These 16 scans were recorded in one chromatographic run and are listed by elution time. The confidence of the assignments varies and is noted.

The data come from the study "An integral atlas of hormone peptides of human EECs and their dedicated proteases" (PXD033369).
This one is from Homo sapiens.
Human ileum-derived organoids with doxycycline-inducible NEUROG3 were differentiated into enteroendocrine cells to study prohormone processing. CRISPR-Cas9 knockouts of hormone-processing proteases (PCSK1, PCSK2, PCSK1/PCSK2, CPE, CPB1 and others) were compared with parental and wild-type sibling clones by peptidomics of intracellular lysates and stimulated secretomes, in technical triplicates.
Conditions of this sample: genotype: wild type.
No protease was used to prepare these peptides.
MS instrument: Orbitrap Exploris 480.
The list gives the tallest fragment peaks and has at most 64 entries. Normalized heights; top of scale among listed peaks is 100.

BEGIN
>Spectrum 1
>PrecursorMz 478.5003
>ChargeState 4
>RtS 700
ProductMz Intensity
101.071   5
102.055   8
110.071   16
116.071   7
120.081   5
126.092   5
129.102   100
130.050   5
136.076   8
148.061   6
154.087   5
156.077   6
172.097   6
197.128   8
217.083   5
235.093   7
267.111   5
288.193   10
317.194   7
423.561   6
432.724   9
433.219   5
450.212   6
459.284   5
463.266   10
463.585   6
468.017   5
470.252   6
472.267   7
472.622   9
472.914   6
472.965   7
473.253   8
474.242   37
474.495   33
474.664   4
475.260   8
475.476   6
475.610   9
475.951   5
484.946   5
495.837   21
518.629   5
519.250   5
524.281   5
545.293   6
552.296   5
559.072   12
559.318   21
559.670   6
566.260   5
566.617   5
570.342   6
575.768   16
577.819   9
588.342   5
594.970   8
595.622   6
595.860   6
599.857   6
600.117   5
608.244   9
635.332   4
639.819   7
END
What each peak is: 608.244 is y5, 432.724 is y7++ +KK, 575.768 is y10++ +NGD, 639.819 is y11++ +K, 594.970 is y15+++, 524.281 is b9++, 267.111 is y4-H2O++, 474.242 is precursor-NH3++++, 102.055 is immonium E, 136.076 is immonium Y, 474.495 is precursor-NH3++++ M+1
Sequence: KEVYIKNGDKKGSC[+57.0215]ER (90%)

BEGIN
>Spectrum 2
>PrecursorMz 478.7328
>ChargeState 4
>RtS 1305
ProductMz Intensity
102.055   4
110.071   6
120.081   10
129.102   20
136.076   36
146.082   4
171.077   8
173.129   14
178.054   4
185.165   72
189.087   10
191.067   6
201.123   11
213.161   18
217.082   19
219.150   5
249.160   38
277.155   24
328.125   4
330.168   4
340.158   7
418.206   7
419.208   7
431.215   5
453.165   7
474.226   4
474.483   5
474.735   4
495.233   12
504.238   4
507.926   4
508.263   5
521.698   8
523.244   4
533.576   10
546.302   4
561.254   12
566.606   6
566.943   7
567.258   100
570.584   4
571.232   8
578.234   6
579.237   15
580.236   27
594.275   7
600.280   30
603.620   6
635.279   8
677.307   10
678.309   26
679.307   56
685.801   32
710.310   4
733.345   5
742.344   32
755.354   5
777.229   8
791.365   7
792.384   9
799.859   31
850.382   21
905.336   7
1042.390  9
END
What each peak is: 191.067 is y2 +GD, 328.125 is y3 +H, 777.229 is y6 +EC[+57.0215]C[+57.0215], 905.336 is y7 +K, 453.165 is y7++, 1042.390 is y8 +H, 521.698 is y8++, 571.232 is y9++ +V, 635.279 is y10++ +K, 685.801 is y11++ +T, 742.344 is y12++ +L, 495.233 is y12+++, 799.859 is y13++ +D, 533.576 is y13+++, 850.382 is y14++ +T, 567.258 is y14+++, 600.280 is y15+++ +V, 213.161 is b2 +LV, 733.345 is y12-H2O++, 185.165 is a2, 474.226 is precursor-H2O++++, 474.483 is precursor-NH3++++, 173.129 is internal-VT-CO, 189.087 is internal-TD-CO, 201.123 is internal-VT, 217.082 is internal-TD, 330.168 is internal-TDL, 431.215 is internal-TDLT, 102.055 is immonium E, 110.071 is immonium H, 474.735 is precursor-NH3++++ M+1
Sequence: LVTDLTKVHKEC[+57.0215]C[+57.0215]HGD (99%)

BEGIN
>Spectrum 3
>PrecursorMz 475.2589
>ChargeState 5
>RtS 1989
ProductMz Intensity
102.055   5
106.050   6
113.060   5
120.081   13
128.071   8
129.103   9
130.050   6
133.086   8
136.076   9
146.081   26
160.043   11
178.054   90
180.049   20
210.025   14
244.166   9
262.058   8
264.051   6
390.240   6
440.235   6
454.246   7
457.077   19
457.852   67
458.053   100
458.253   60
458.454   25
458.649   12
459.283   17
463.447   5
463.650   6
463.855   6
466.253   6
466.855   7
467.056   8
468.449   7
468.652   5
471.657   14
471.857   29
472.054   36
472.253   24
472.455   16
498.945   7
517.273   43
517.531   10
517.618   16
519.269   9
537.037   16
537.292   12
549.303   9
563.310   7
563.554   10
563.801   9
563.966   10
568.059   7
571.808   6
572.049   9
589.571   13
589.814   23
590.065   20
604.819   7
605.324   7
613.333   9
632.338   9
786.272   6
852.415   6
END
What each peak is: 106.050 is y1 +S, 466.253 is y12+++, 517.618 is y14+++ +GP, 519.269 is b5, 440.235 is b8++ +FRG, 517.273 is b10++ +PG, 549.303 is y9-NH3++, 613.333 is y10-NH3++, 471.657 is precursor-H2O^5, 471.857 is precursor-NH3^5, 120.081 is immonium F, 136.076 is immonium Y, 472.054 is precursor-NH3^5 M+1, 472.253 is precursor-NH3^5 M+2, 472.455 is precursor-NH3^5 M+3
Sequence: ARAYGFRGPGPQLRRGWRPSS (80%)

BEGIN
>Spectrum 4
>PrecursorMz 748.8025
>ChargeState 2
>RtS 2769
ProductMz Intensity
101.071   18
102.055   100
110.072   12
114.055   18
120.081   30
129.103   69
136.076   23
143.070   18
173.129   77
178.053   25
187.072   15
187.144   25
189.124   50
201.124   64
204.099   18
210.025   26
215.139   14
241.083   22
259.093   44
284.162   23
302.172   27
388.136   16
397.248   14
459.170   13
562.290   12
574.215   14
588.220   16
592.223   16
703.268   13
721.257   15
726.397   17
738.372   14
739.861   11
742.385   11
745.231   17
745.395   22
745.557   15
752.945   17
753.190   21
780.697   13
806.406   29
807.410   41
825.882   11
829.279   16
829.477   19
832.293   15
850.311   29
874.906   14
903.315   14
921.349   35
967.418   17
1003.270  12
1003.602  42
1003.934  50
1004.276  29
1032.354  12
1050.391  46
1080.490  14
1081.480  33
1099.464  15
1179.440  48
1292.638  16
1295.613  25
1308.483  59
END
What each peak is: 189.124 is y2 +VA, 187.072 is b2 +EG, 592.223 is b5 +EFE, 850.311 is b7 +EE, 921.349 is b8 +A, 1050.391 is b9 +E, 1179.440 is b10 +E, 1308.483 is b11 +E, 574.215 is b5-H2O, 102.055 is a1, 388.136 is internal-EEE, 459.170 is internal-EEEA, 120.081 is immonium F
Sequence: EGEFEEEAEEEVA (99%)

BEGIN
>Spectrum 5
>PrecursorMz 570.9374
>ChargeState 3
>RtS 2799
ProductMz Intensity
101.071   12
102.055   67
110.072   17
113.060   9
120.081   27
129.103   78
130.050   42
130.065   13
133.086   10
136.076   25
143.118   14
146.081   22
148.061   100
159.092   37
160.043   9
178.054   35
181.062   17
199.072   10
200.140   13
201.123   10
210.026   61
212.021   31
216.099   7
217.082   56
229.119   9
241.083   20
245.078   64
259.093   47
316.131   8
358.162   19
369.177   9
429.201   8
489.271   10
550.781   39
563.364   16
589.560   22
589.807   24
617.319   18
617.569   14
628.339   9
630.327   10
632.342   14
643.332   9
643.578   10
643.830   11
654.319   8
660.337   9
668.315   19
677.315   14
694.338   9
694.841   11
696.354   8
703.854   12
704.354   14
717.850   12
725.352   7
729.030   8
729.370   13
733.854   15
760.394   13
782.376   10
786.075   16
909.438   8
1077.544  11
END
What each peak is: 148.061 is y1 +E, 677.315 is y11++, 245.078 is b2 +DE, 358.162 is b3 +I, 429.201 is b4 +A, 668.315 is b11++, 717.850 is b12++ +V, 782.376 is b13++ +E, 130.050 is y1-H2O, 259.093 is y2-H2O, 725.352 is y12-NH3++, 217.082 is a2, 102.055 is immonium E, 136.076 is immonium Y, 159.092 is immonium W
Sequence: DEIAKYDGKWEVEE (90%)

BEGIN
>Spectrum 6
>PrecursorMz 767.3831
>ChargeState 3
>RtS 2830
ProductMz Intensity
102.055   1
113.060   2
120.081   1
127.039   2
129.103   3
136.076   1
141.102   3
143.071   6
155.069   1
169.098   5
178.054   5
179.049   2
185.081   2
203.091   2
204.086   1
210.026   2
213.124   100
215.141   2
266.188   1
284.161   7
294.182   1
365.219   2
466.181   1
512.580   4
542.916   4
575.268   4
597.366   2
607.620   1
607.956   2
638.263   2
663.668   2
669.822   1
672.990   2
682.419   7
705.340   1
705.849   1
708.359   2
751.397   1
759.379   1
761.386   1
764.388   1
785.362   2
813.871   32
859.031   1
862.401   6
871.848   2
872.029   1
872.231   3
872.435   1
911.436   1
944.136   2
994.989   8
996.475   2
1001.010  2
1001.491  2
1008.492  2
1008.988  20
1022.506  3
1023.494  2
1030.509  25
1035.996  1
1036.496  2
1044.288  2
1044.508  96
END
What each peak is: 213.124 is y2 +PP, 284.161 is y3 +A, 669.822 is b11++, 705.340 is b12++ +A, 785.362 is b13++ +C[+57.0215], 813.871 is b14++ +G, 862.401 is b15++ +P, 1008.988 is b18++ +PPV, 1044.508 is b19++ +A, 365.219 is y4-H2O, 1035.996 is b19-NH3++, 761.386 is precursor-H2O+++, 141.102 is internal-AP-CO, 169.098 is internal-AP, 294.182 is internal-PPV, 102.055 is immonium E, 705.849 is b12++ M+1, 1036.496 is b19-NH3++ M+1
Sequence: RC[+57.0215]PPC[+57.0215]TPERLAAC[+57.0215]GPPPVAPP (90%)

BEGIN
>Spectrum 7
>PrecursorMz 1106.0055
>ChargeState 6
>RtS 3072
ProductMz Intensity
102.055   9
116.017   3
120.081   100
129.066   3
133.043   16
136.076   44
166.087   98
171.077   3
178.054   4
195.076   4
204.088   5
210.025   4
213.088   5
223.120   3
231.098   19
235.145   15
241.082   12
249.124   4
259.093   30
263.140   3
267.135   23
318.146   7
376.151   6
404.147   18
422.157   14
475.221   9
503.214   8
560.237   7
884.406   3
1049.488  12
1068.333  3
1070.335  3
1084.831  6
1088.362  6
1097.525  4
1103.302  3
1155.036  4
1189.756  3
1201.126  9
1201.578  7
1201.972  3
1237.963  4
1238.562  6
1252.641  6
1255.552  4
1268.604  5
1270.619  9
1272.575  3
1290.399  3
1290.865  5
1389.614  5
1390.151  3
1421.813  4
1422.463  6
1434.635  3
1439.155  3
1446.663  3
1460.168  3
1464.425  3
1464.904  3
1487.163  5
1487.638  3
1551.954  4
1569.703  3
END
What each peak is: none made
Sequence: no peptide assigned

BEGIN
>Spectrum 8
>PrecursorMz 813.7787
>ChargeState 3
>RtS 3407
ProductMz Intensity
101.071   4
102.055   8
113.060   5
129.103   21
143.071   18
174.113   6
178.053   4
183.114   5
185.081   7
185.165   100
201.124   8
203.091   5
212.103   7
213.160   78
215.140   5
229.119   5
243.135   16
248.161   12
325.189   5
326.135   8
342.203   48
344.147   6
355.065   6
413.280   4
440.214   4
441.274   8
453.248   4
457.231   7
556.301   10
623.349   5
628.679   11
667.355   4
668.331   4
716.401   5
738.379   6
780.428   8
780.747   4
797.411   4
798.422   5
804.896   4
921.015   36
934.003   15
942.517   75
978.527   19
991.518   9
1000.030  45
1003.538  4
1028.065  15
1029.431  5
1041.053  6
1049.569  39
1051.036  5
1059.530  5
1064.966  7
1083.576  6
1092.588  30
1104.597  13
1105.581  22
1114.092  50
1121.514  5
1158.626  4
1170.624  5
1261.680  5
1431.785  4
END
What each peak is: 942.517 is y15++, 1000.030 is y16++ +D, 1114.092 is y18++ +ID, 1170.624 is y19++ +I, 213.160 is b2 +VI, 441.274 is b4 +ID, 556.301 is b5 +D, 991.518 is b16++, 1104.597 is b18++ +LL, 934.003 is y15-NH3++, 1105.581 is y18-NH3++, 185.165 is a2, 413.280 is a4, 201.124 is internal-ID-CO, 215.140 is internal-EL-CO, 229.119 is internal-ID, 243.135 is internal-EL, 342.203 is internal-IID, 344.147 is internal-IDD, 457.231 is internal-IIDD, 101.071 is immonium Q, 102.055 is immonium E
Sequence: VIIDDRHVYTQQEVRELLGR (90%)

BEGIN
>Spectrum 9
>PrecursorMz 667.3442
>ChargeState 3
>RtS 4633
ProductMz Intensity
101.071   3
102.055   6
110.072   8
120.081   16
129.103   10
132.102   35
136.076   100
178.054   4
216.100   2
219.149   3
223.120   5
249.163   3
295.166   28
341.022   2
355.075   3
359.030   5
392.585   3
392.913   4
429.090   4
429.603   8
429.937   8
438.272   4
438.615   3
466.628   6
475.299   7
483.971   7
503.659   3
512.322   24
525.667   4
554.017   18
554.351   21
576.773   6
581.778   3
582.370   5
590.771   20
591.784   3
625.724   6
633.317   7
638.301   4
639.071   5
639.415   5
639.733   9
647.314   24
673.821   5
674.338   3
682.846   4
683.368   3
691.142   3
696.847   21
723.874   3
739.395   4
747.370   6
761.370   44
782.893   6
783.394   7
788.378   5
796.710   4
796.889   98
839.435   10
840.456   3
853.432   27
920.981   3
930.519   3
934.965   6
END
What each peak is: 132.102 is y1 +L, 295.166 is y2 +Y, 739.395 is b6, 590.771 is b10++, 647.314 is b11++ +L, 696.847 is b12++ +V, 761.370 is b13++ +E, 796.889 is b14++ +A, 853.432 is b15++ +L, 934.965 is b16++ +Y, 788.378 is b14-NH3++, 219.149 is a2, 101.071 is immonium Q, 102.055 is immonium E, 110.072 is immonium H, 120.081 is immonium F, 136.076 is immonium Y
Sequence: FVNQHLC[+57.0215]GSHLVEALYL (99%)

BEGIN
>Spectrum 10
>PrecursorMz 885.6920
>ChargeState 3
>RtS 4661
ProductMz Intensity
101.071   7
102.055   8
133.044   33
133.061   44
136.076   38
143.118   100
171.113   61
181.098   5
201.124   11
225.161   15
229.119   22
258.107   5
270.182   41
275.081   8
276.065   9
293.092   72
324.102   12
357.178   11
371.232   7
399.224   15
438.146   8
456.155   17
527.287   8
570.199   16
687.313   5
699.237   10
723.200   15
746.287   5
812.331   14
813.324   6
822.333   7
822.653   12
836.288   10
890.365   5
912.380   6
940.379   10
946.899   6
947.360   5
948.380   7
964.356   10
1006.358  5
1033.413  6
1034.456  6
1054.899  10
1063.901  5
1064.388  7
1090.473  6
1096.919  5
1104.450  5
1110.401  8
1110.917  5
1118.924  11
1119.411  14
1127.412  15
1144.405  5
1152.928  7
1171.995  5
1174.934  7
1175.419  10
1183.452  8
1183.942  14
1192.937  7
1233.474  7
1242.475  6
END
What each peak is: none made
Sequence: none found

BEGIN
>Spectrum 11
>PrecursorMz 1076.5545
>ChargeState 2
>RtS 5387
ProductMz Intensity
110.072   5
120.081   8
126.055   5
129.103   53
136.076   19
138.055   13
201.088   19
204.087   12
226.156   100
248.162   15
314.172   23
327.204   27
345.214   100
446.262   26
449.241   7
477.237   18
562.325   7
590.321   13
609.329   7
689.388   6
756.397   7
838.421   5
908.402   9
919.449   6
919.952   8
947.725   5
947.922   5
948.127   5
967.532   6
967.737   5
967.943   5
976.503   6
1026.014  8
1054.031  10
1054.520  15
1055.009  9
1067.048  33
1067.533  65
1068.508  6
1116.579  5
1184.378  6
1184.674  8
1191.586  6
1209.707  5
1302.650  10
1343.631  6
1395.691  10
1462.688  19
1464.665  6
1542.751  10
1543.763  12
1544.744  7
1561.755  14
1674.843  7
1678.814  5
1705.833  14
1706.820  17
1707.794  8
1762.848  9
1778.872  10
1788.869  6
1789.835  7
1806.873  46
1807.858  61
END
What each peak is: none made
Sequence: no peptide assigned
Some peaks fit a peptide that may have been co-isolated: EALYLVC[+57.0215]GERGFFYTPKT, charge 2, m/z 1076.04; its peaks: 201.088 is b2, 248.162 is y2, 314.172 is b3, 345.214 is y3, 446.262 is y4, 477.237 is b4, 590.321 is b5, 609.329 is y5, 689.388 is b6, 756.397 is y6, 1116.579 is y9, 1191.586 is b10, 1302.650 is y11, 1561.755 is y13

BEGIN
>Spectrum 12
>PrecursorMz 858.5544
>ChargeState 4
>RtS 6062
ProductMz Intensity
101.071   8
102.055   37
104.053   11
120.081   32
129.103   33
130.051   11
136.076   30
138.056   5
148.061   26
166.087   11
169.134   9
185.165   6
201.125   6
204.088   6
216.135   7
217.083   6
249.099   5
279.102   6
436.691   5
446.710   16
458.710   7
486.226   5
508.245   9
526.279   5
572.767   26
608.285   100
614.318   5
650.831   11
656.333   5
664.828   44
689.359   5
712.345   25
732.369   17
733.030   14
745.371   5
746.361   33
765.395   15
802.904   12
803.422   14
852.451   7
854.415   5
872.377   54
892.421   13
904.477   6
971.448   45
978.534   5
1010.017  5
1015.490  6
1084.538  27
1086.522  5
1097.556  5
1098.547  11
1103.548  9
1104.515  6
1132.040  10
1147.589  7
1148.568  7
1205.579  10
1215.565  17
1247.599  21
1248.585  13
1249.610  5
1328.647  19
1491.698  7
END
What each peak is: none made
Sequence: unknown

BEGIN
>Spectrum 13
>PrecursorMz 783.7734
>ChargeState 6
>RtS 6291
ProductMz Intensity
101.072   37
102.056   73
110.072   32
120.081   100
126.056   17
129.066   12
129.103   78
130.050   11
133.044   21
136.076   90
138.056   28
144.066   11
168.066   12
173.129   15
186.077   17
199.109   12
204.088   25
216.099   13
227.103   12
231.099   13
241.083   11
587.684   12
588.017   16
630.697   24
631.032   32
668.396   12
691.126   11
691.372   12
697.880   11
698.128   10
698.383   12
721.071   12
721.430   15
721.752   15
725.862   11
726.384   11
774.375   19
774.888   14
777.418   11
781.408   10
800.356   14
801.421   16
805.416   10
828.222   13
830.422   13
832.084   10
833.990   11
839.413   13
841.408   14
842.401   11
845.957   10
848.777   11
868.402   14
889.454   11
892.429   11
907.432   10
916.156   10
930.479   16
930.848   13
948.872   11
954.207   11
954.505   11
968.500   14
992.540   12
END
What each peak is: none made
Sequence: not identified

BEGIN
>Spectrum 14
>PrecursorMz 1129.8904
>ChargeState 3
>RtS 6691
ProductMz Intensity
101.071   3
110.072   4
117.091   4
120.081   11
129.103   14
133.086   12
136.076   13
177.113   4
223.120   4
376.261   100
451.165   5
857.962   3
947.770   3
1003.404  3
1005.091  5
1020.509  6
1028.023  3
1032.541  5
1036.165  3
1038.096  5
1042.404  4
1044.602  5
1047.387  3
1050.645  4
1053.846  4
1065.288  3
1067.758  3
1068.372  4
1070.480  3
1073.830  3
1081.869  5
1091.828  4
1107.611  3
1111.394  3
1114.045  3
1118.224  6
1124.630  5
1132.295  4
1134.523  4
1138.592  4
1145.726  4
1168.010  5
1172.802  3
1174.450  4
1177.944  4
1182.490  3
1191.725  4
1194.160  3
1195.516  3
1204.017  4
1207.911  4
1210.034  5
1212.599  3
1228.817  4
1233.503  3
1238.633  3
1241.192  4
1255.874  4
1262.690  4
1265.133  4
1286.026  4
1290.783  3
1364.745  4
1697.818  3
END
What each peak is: none made
Sequence: no confident match

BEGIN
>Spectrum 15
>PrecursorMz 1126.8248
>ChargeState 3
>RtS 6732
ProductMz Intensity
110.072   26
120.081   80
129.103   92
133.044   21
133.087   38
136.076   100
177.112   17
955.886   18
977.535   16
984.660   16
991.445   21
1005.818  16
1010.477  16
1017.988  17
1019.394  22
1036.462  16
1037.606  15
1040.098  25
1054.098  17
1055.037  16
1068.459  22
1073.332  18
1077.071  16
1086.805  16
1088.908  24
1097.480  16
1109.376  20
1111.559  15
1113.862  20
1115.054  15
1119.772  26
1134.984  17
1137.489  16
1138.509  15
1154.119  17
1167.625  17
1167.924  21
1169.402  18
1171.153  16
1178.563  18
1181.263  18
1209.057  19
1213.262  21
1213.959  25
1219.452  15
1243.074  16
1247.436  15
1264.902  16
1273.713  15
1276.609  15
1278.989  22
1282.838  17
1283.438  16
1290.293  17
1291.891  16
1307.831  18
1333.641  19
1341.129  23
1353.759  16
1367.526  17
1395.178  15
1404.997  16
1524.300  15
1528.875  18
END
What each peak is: none made
Sequence: no reliable match

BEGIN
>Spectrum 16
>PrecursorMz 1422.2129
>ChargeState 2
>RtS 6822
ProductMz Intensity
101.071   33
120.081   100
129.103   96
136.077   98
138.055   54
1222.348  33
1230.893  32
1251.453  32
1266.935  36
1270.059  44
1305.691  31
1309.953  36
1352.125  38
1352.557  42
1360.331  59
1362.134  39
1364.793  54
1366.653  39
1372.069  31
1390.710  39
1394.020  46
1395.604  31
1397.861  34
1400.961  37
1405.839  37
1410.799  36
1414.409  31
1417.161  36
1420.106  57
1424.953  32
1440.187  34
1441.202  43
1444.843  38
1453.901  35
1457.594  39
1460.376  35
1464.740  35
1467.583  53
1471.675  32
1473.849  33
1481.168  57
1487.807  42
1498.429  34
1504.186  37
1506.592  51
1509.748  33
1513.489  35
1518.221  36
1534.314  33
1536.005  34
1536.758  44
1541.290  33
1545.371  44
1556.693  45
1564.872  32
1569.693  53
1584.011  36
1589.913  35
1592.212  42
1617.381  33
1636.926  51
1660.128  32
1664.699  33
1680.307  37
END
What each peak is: none made
Sequence: no confident match